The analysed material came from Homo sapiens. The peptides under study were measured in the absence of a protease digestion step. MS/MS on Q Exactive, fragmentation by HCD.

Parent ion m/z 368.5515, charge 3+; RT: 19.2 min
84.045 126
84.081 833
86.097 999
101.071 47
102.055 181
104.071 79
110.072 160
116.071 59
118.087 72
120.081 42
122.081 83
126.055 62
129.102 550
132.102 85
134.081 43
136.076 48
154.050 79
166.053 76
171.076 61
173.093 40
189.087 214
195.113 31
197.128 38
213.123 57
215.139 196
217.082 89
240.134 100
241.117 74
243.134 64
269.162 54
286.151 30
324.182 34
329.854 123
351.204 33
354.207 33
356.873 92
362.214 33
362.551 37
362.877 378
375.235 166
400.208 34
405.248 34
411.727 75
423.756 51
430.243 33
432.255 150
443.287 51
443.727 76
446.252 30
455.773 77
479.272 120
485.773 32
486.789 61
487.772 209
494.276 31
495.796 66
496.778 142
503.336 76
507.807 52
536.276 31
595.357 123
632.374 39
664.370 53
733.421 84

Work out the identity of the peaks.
{"118.09": "y1 +V", "375.24": "y3 +TR", "503.34": "y4 +K", "632.37": "y5 +E", "733.42": "y6 +T", "423.76": "y7++ +I", "479.27": "y8-H2O++", "240.13": "b2-H2O", "241.12": "b2-NH3", "354.21": "b3-NH3", "362.55": "precursor-H2O+++", "362.88": "precursor-NH3+++", "84.05": "imm(E-H2O)", "84.08": "imm(K-NH3)", "86.10": "imm(L/I)", "102.06": "imm(E)"}

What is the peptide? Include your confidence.
KEITEKTRV
Est. probability: 99%

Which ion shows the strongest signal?
m/z 86.097 corresponds to imm(L/I), i.e. the immonium ion of leucine or isoleucine.

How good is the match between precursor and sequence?
The m/z should be 368.5522 in theory, so the error is -1.8 ppm.